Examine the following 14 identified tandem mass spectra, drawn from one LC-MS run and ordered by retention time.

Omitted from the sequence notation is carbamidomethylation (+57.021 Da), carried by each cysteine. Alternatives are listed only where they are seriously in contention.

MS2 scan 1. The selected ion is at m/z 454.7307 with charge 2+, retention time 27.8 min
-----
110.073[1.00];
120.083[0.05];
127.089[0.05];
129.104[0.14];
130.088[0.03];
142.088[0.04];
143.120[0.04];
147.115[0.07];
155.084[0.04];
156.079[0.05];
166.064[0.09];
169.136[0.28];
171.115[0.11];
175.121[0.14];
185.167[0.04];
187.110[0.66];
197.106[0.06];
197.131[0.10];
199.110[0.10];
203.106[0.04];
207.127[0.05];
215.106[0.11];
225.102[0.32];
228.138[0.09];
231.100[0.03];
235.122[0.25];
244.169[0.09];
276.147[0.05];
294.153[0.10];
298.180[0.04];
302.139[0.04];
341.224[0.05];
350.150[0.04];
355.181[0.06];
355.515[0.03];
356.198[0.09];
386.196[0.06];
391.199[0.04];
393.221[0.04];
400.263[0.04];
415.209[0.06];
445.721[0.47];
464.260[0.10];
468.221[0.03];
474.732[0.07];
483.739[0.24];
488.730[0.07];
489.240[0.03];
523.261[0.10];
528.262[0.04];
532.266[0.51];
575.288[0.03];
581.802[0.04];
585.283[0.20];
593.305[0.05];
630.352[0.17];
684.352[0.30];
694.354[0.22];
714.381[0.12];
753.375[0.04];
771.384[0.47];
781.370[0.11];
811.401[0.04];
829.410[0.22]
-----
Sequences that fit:
#1 DVTEAVM[Oxidation]K | firm
Bond coverage: 6 of 7
Peaks accounted for: y1-H2O = 129.104 | y1-NH3 = 130.088 | y1 = 147.115 | a2 = 187.110 | b2 = 215.106 | y2 = 294.153 | int TEA = 302.139 | y3 = 393.221 | y4-CH4SO = 400.263 | precursor-H2O²⁺ = 445.721 | y4 = 464.260 | y5-H2O = 575.288 | y5 = 593.305 | y6-CH4SO = 630.352 | y6 = 694.354

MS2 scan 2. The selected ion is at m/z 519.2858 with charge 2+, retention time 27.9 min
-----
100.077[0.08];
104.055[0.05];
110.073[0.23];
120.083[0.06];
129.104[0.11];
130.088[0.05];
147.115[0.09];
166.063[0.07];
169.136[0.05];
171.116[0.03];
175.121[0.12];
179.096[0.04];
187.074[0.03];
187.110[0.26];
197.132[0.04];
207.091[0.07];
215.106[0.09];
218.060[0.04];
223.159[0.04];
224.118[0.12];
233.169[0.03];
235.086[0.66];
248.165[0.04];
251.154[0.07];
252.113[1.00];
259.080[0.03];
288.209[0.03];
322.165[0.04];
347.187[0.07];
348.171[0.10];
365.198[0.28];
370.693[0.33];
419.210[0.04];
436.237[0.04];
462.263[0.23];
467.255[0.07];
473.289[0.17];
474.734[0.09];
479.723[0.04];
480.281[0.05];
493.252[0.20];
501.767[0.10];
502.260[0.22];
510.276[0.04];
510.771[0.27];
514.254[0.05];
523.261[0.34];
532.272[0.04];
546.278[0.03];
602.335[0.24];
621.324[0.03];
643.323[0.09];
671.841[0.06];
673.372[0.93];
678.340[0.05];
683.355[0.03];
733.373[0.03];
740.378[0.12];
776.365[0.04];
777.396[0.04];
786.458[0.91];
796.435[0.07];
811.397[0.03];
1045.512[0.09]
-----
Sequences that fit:
#1 NHLAEANLR | firm
Bond coverage: 7 of 8
Peaks accounted for: immonium H = 110.073 | y1 = 175.121 | int HL-CO = 223.159 | a2 = 224.118 | b2-NH3 = 235.086 | int HL = 251.154 | b2 = 252.113 | y2 = 288.209 | b3-H2O = 347.187 | b3-NH3 = 348.171 | b3 = 365.198 | b4-NH3 = 419.210 | b4 = 436.237 | y8²⁺ = 462.263 | y4 = 473.289 | precursor-H2O²⁺ = 510.276 | precursor-NH3²⁺ = 510.771 | y5 = 602.335 | y6 = 673.372 | y7 = 786.458

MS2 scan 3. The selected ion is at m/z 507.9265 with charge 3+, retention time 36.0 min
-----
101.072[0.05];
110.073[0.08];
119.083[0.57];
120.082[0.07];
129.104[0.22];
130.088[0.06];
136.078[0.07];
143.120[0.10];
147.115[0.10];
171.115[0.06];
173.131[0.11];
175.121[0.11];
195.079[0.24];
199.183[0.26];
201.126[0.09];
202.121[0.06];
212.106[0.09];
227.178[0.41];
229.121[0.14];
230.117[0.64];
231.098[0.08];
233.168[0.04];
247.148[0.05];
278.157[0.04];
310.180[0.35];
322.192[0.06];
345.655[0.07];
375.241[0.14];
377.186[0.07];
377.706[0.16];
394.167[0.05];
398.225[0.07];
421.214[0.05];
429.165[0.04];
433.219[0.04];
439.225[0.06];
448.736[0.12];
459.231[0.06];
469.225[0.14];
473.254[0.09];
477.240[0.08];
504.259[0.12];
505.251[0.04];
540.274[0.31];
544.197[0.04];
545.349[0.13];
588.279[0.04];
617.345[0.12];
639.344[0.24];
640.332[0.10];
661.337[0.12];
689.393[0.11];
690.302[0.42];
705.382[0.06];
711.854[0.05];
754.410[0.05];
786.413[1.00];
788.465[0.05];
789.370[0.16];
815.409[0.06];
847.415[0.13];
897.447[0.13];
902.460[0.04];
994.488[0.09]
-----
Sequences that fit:
#1 VANDKFWGAQTER | good
Bond coverage: 6 of 12
Peaks accounted for: immonium Q = 101.072 | immonium F = 120.082 | a2 = 143.120 | b2 = 171.115 | y1 = 175.121 | y6 = 661.337 | y12²⁺ = 711.854 | y7 = 847.415 | y8 = 994.488
Probable second peptide in the scan: TQFVTEYK, charge 2, m/z 508.27; its peaks: y1 = 147.115 | b2 = 230.117 | y2 = 310.180 | b3 = 377.186 | y3 = 439.225 | y4 = 540.274 | y5 = 639.344 | y6 = 786.413

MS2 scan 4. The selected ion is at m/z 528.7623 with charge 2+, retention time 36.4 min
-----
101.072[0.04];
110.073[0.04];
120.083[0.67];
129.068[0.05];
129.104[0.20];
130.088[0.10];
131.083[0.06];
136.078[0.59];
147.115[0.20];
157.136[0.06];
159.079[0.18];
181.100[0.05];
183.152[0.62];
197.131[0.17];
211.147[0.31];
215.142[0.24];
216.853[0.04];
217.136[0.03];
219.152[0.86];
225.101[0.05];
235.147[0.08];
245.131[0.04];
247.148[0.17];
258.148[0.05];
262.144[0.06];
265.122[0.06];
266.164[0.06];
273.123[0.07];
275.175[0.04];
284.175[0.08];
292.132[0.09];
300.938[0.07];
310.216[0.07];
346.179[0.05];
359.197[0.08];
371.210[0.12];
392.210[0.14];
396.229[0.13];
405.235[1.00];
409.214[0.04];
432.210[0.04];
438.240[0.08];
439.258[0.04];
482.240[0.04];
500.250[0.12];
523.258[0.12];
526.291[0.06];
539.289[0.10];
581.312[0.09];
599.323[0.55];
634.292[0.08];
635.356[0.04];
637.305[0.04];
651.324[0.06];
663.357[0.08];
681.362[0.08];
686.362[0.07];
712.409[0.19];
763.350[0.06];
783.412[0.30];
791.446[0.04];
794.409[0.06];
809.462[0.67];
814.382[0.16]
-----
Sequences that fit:
#1 EIYQNFDK | firm
Bond coverage: 6 of 7
Peaks accounted for: immonium Q = 101.072 | immonium F = 120.083 | y1-H2O = 129.104 | y1-NH3 = 130.088 | immonium Y = 136.078 | y1 = 147.115 | a2 = 215.142 | y2 = 262.144 | y3 = 409.214 | y4 = 523.258 | y5-NH3 = 634.292 | y5 = 651.324 | y6 = 814.382

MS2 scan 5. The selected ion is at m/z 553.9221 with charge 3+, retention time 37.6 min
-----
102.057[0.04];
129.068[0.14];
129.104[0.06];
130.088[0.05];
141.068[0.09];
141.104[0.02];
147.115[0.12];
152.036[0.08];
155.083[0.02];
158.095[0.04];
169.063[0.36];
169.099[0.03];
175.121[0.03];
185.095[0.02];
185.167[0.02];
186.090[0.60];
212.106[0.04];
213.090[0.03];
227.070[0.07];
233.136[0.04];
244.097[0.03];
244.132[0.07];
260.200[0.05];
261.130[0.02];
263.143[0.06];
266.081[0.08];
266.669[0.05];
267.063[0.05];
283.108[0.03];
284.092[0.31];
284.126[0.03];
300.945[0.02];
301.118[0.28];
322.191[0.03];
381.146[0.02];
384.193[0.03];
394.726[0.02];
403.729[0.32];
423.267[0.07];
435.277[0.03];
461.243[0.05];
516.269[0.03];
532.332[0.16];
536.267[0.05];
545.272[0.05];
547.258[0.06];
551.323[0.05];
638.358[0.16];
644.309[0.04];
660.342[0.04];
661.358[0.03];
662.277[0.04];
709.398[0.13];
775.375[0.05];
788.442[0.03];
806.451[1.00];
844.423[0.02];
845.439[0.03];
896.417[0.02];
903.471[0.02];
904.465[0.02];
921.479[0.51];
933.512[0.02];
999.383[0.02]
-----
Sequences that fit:
#1 DGTQHESDEEPIFR | good
Bond coverage: 5 of 13
Peaks accounted for: immonium E = 102.057 | y1-NH3 = 158.095 | y1 = 175.121 | y4²⁺ = 266.669 | y2 = 322.191 | y3 = 435.277 | y4 = 532.332 | b9 = 999.383
Probable second peptide in the scan: GQDPASQYLK, charge 2, m/z 553.79; its peaks: y1 = 147.115 | b2 = 186.090 | y2 = 260.200 | b3 = 301.118 | y3 = 423.267 | y4 = 551.323 | y5 = 638.358 | y6 = 709.398 | y7 = 806.451 | y8 = 921.479

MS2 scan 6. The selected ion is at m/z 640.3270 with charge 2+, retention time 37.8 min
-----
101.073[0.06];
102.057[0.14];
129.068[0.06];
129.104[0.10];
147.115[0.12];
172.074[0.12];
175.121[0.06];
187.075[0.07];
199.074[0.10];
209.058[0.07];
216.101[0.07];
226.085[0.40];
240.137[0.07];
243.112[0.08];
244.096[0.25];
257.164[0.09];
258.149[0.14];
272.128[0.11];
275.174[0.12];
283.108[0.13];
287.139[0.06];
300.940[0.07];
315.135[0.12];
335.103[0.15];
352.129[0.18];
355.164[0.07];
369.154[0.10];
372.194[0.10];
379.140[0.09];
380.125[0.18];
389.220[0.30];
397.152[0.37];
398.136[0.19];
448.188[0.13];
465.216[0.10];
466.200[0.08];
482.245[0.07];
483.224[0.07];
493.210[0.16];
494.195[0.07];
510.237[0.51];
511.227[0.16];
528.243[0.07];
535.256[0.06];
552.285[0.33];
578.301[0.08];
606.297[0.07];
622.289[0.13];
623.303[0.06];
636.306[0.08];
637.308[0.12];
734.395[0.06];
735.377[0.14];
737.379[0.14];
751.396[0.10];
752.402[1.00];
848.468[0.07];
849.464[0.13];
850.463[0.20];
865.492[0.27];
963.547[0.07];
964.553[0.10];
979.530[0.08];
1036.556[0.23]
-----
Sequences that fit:
#1 ENGNLLSYNQK | firm
Bond coverage: 8 of 10
Peaks accounted for: immonium Q = 101.073 | a1 = 102.057 | y1-H2O = 129.104 | y1 = 147.115 | int NG = 172.074 | a2 = 216.101 | b2-H2O = 226.085 | int NQ = 243.112 | b2 = 244.096 | y2-H2O = 257.164 | y2-NH3 = 258.149 | y2 = 275.174 | b3-H2O = 283.108 | y3-NH3 = 372.194 | y3 = 389.220 | b4-H2O = 397.152 | b4-NH3 = 398.136 | int SYNQ = 493.210 | b5-H2O = 510.237 | b5-NH3 = 511.227 | b5 = 528.243 | y4-NH3 = 535.256 | y4 = 552.285 | y5-NH3 = 622.289 | y6-H2O = 734.395 | y6-NH3 = 735.377 | y6 = 752.402 | y7-NH3 = 848.468 | y7 = 865.492 | y8 = 979.530 | y9 = 1036.556

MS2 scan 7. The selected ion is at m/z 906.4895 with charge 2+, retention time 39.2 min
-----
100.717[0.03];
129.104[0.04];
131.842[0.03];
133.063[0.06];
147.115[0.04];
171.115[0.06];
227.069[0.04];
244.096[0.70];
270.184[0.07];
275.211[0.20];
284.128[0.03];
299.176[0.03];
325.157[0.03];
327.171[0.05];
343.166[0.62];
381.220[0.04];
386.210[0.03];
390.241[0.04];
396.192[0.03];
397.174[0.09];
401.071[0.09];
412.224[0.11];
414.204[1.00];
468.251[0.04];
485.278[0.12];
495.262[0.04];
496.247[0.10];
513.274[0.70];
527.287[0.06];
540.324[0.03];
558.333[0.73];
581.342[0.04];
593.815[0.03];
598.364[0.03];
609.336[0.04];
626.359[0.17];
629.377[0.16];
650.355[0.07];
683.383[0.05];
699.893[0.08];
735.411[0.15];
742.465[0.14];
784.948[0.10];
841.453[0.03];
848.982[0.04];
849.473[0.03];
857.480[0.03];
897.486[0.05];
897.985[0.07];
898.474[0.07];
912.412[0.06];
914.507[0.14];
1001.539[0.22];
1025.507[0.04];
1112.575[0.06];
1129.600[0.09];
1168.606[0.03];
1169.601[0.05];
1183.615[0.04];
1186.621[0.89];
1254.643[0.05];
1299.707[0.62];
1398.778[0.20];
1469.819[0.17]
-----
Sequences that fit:
#1 DQVAVIGQSGDLAPADKK | firm
Bond coverage: 15 of 17
Peaks accounted for: y1-H2O = 129.104 | y1 = 147.115 | int VA = 171.115 | b2-NH3 = 227.069 | b2 = 244.096 | int VAV = 270.184 | y2 = 275.211 | int PAD = 284.128 | int QVA = 299.176 | b3-H2O = 325.157 | b3 = 343.166 | a4 = 386.210 | y3 = 390.241 | b4-H2O = 396.192 | b4-NH3 = 397.174 | int PADK = 412.224 | b4 = 414.204 | a5 = 485.278 | b5-H2O = 495.262 | b5-NH3 = 496.247 | b5 = 513.274 | y5-H2O = 540.324 | y5 = 558.333 | y12²⁺ = 593.815 | a6 = 598.364 | b6-NH3 = 609.336 | b6 = 626.359 | y13²⁺ = 650.355 | b7 = 683.383 | y14²⁺ = 699.893 | y15²⁺ = 735.411 | y16²⁺ = 784.948 | y17²⁺ = 848.982 | y8 = 857.480 | precursor-H2O²⁺ = 897.486 | precursor-NH3²⁺ = 897.985 | b9 = 898.474 | y9 = 914.507 | y10 = 1001.539 | y11-NH3 = 1112.575 | y11 = 1129.600 | y12-H2O = 1168.606 | y12-NH3 = 1169.601 | b12 = 1183.615 | y12 = 1186.621 | b13 = 1254.643 | y13 = 1299.707 | y14 = 1398.778 | y15 = 1469.819

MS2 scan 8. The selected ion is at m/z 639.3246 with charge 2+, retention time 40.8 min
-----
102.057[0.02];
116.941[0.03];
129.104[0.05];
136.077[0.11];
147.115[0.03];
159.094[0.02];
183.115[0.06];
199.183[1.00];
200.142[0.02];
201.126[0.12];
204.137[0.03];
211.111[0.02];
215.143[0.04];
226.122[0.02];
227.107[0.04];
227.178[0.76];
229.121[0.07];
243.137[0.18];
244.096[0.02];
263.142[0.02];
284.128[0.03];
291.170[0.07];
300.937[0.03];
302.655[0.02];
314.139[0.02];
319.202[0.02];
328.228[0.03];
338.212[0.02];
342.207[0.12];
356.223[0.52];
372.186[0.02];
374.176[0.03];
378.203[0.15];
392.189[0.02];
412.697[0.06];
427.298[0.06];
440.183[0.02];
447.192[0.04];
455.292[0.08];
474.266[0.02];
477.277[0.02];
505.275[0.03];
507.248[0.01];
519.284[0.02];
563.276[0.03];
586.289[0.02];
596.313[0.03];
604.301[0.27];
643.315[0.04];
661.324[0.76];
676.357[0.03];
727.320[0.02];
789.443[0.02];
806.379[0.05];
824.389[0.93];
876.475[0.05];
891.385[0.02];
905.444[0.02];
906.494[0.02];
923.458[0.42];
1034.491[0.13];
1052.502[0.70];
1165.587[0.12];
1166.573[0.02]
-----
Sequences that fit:
#1 GTNESLLDEATK | good
Bond coverage: 6 of 11
Peaks accounted for: immonium E = 102.057 | y1-H2O = 129.104 | y1 = 147.115 | y3 = 319.202 | y5 = 563.276 | y6 = 676.357 | y7 = 789.443 | y8 = 876.475
Probable second peptide in the scan: IIEVYGPESSGK, charge 2, m/z 639.84; its peaks: y2 = 204.137 | b2 = 227.178 | y3 = 291.170 | b3 = 356.223 | y4 = 378.203 | b4 = 455.292 | y5 = 507.248 | y6 = 604.301 | y7 = 661.324 | y8 = 824.389 | y9 = 923.458 | y10 = 1052.502 | y11 = 1165.587

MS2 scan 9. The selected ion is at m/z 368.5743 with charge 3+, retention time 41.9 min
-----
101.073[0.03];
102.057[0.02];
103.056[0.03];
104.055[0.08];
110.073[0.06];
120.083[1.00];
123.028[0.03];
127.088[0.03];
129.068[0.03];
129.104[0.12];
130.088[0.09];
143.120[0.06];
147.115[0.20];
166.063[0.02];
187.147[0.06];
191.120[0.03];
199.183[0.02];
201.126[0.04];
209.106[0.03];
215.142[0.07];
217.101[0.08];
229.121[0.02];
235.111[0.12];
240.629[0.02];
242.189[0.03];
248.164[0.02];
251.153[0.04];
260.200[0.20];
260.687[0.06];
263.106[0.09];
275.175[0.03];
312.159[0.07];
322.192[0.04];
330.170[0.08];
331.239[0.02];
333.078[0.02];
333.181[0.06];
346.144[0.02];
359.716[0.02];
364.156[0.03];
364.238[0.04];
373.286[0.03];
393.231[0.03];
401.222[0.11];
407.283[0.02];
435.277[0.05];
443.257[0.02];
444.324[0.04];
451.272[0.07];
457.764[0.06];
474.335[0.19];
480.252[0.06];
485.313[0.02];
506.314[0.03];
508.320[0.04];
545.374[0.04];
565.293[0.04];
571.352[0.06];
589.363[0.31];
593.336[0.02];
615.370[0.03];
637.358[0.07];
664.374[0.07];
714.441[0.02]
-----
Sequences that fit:
#1 IAHAILPIAGK | good
Bond coverage: 6 of 10
Peaks accounted for: immonium H = 110.073 | y1-H2O = 129.104 | y1-NH3 = 130.088 | y1 = 147.115 | y3 = 275.175 | b3 = 322.192 | b4 = 393.231 | y5 = 485.313 | b5 = 506.314

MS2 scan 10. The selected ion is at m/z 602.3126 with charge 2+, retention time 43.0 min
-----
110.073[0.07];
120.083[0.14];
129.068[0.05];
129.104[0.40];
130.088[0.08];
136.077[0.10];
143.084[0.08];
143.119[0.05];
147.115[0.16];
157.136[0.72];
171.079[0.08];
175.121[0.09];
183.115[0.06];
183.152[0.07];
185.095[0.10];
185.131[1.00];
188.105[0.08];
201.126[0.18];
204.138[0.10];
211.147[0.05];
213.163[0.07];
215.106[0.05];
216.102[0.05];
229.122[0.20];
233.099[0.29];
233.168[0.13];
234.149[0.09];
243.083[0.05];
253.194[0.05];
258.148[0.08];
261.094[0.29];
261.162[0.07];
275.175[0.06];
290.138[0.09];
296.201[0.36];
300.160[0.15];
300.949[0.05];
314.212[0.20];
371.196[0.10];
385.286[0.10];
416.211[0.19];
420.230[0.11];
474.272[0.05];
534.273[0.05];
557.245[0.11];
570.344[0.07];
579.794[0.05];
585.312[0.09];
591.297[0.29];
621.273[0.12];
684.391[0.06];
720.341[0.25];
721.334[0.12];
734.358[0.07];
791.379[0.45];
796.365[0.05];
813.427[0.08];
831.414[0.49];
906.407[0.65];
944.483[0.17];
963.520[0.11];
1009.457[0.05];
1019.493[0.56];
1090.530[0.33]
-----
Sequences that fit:
#1 IALDAEGNWSK | firm
Bond coverage: 10 of 10
Peaks accounted for: y1-H2O = 129.104 | y1-NH3 = 130.088 | y1 = 147.115 | a2 = 157.136 | b2 = 185.131 | int LD-CO = 201.126 | int LD = 229.122 | y2 = 234.149 | int ALD = 300.160 | int ALDA = 371.196 | y3 = 420.230 | y4 = 534.273 | y5 = 591.297 | y6 = 720.341 | y7 = 791.379 | y8 = 906.407 | y9 = 1019.493 | y10 = 1090.530

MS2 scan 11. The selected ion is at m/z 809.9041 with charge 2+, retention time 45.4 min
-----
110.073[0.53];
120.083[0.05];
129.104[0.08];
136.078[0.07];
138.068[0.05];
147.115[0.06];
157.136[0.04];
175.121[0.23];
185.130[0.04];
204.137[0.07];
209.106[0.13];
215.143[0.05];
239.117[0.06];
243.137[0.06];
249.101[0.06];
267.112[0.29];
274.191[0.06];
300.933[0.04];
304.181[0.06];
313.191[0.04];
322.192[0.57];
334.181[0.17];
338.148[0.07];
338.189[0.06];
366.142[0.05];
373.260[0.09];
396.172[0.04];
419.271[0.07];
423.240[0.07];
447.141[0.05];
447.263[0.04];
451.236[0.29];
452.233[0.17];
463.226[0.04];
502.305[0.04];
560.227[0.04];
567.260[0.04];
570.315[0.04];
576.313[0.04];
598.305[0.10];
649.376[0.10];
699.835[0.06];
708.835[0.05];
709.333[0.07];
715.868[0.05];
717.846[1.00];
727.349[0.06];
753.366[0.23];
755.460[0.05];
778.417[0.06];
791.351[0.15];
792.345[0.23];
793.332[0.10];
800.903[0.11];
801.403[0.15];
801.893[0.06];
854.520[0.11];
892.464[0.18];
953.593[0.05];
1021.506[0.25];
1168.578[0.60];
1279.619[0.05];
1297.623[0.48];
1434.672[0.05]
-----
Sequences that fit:
#1 IAHEFENEFEVVR | firm
Bond coverage: 12 of 12
Peaks accounted for: immonium H = 110.073 | immonium F = 120.083 | a2 = 157.136 | y1 = 175.121 | b2 = 185.130 | int AH = 209.106 | int HE-CO = 239.117 | int HE-H2O = 249.101 | int HE = 267.112 | y2 = 274.191 | b3-H2O = 304.181 | b3 = 322.192 | int AHE = 338.148 | y3 = 373.260 | a4 = 423.240 | b4 = 451.236 | y4 = 502.305 | b5 = 598.305 | y5 = 649.376 | y11-H2O²⁺ = 708.835 | b6-H2O = 709.333 | y11²⁺ = 717.846 | b6 = 727.349 | y12²⁺ = 753.366 | y6 = 778.417 | precursor-H2O²⁺ = 800.903 | precursor-H2O²⁺+i = 801.403 | y7 = 892.464 | y8 = 1021.506 | y9 = 1168.578 | y10-H2O = 1279.619 | y10 = 1297.623 | y11 = 1434.672

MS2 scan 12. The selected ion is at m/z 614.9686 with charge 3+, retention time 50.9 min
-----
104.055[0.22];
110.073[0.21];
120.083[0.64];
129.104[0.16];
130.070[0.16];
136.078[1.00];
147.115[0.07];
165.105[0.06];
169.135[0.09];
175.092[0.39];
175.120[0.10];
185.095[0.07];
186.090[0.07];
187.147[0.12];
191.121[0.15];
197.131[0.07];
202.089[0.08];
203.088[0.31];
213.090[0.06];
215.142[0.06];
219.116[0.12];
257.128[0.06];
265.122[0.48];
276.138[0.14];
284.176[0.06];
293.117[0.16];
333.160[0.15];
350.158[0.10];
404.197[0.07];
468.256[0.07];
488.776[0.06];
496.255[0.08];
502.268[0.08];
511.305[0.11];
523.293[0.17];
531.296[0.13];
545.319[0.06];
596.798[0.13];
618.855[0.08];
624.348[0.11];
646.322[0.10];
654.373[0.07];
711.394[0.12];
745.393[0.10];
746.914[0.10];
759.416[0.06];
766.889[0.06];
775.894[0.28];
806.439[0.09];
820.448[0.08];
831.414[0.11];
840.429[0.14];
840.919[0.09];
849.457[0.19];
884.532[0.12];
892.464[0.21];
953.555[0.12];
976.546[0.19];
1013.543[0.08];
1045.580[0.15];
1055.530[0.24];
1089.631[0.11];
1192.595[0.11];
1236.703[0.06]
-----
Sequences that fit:
#1 YEGTSLHYFVDNLER | firm
Bond coverage: 8 of 14
Peaks accounted for: immonium H = 110.073 | immonium F = 120.083 | immonium Y = 136.078 | y1 = 175.120 | a2 = 265.122 | b2 = 293.117 | y4 = 531.296 | y9²⁺ = 596.798 | y5 = 646.322 | y6 = 745.393 | y13-H2O²⁺ = 766.889 | y13²⁺ = 775.894 | y14-H2O²⁺ = 831.414 | y7 = 892.464 | y8 = 1055.530 | y9 = 1192.595

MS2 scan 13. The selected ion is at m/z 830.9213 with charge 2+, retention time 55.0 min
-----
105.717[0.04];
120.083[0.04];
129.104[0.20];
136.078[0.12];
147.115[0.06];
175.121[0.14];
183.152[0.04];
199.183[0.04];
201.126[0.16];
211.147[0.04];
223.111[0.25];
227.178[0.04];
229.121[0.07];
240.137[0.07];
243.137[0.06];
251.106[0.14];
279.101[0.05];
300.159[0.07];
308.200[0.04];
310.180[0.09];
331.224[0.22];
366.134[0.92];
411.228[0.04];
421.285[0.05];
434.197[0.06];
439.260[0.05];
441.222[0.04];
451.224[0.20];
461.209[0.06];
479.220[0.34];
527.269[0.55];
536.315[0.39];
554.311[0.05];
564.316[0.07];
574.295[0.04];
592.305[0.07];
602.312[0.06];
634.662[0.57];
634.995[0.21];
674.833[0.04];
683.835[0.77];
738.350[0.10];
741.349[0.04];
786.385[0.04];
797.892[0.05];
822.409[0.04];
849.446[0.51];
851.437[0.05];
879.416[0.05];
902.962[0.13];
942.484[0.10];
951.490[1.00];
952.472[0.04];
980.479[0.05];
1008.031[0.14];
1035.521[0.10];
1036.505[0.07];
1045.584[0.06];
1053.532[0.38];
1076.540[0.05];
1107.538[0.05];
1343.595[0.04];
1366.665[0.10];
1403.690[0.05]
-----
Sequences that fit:
#1 KEYDESLLELMYK | good
Bond coverage: 5 of 12
Peaks accounted for: y1-H2O = 129.104 | immonium Y = 136.078 | y1 = 147.115 | b2-H2O = 240.137 | y2 = 310.180 | y3 = 441.222 | y4 = 554.311 | precursor-NH3²⁺ = 822.409 | b9 = 1107.538 | y11 = 1403.690
Probable second peptide in the scan: FGISEM[Oxidation]EITDEAFR, charge 2, m/z 830.89; its peaks: y1 = 175.121 | y6 = 738.350 | y7 = 851.437 | y8 = 980.479 | y11 = 1343.595

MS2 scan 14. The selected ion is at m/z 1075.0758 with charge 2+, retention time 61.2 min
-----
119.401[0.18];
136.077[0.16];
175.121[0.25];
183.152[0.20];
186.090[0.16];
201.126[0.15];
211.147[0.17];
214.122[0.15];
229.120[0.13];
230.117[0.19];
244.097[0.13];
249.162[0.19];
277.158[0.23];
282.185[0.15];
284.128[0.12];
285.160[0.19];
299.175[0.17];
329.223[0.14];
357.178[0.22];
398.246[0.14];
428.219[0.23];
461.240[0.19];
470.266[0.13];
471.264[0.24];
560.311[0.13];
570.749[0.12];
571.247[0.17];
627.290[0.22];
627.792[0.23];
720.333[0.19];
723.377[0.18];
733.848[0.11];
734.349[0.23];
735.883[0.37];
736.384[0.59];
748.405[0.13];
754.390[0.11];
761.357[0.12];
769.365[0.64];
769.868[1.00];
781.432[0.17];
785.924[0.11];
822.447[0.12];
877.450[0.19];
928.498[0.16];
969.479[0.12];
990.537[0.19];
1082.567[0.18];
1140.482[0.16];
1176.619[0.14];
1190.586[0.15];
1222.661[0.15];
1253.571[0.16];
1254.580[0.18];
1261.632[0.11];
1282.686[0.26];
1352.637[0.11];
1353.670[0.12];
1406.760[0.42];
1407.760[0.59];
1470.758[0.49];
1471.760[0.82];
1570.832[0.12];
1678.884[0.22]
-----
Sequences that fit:
#1 ISGVNPADISILM[Oxidation]VYVEQGK | good
Bond coverage: 10 of 19
Peaks accounted for: immonium Y = 136.077 | b2 = 201.126 | y4 = 461.240 | b5 = 471.264 | y5 = 560.311 | y6 = 723.377 | b8 = 754.390 | y7 = 822.447 | y8 = 969.479 | y9 = 1082.567 | y11 = 1282.686 | y15 = 1678.884
Probable second peptide in the scan: VEGMEAHGNSQIVNAIVPLANM[Oxidation]FGYATTLR, charge 3, m/z 1073.88; its peaks: y1 = 175.121 | b2 = 229.120 | y7 = 781.432 | y8 = 928.498 | b11 = 1140.482 | b12 = 1253.571 | b13 = 1352.637 | y13 = 1470.758

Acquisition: The peptides come from proteins digested with trypsin. How were the spectra acquired? On Q Exactive HF-X, using HCD.